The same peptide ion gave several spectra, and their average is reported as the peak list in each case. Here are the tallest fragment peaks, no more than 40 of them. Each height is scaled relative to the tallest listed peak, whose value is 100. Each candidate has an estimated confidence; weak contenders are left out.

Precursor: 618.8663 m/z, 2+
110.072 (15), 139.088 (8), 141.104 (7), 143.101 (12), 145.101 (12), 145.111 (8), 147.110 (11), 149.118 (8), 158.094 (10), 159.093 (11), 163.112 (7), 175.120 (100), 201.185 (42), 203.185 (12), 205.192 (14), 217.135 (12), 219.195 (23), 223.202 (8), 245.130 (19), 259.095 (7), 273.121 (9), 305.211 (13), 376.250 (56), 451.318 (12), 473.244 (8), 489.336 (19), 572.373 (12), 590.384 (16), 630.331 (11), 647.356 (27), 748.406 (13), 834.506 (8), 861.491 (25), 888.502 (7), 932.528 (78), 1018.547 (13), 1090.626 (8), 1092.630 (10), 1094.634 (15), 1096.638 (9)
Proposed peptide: [+304.2054]-ALTPFIDR
P(correct): 99%
Mods: an iTRAQ 8-plex tag on the N-terminus
Calculated monoisotopic mass: 1235.7181 Da
Intensity explained: 50%
Backbone bonds with an ion: 5 of 7
Species: Escherichia coli
Order not shown by the fragments: P4-F5, I6-D7
Fragment annotation:
y1 175.120
y5 647.356
y6 748.406
y7 861.491
b1 376.250
b2 489.336
b3 590.384
b5 834.506
y1-NH3 158.094
y2-NH3 273.121
y5-NH3 630.331
b3-H2O 572.373
internal-PF-CO 217.135
internal-PF 245.130
internal-PFID 473.244
intact tag 305.211

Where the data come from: This sample is of Escherichia coli origin. Precursor fragmentation: HCD.